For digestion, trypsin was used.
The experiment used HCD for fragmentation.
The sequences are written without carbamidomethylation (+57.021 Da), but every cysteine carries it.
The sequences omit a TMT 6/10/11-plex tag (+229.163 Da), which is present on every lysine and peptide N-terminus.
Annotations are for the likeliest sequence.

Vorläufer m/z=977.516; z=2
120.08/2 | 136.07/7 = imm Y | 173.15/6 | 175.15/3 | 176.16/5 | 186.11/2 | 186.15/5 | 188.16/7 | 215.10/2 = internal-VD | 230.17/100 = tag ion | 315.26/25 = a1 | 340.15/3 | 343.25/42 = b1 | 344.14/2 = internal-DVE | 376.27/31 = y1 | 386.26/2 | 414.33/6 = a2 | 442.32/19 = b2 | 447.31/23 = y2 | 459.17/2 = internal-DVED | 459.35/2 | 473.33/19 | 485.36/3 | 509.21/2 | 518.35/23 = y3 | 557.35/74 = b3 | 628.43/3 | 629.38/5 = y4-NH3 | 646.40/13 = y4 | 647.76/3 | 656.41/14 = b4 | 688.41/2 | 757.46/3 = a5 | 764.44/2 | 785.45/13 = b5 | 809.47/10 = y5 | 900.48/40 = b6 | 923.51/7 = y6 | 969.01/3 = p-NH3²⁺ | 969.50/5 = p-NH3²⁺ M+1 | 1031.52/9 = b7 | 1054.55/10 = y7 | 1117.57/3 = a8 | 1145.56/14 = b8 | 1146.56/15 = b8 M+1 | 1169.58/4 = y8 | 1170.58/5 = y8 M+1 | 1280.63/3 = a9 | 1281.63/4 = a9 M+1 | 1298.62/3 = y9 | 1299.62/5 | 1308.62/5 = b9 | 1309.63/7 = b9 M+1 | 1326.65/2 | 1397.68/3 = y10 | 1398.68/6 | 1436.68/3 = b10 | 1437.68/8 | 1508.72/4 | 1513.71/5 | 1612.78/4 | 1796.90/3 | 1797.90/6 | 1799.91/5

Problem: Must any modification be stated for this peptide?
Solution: No modification to report.

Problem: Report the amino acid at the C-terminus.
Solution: Lysine (K).

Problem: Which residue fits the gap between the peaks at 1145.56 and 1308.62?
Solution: That is a gap of 163.06, so it matches tyrosine (Y) (residue mass 163.06).

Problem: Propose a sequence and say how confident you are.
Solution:
1) LVDVEDMNYQAAK, confident, 99%

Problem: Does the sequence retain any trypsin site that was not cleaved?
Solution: Count: 0.

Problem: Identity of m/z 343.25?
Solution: m/z: 343.25 | Ion: b1 | Description: the first residue (L), charge 1+

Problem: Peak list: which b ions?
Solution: b1, b2, b3, b4, b5, b6, b7, b8, b9 and b10.

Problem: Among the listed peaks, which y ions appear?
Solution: y1, y2, y3, y4, y5, y6, y7, y8, y9 and y10.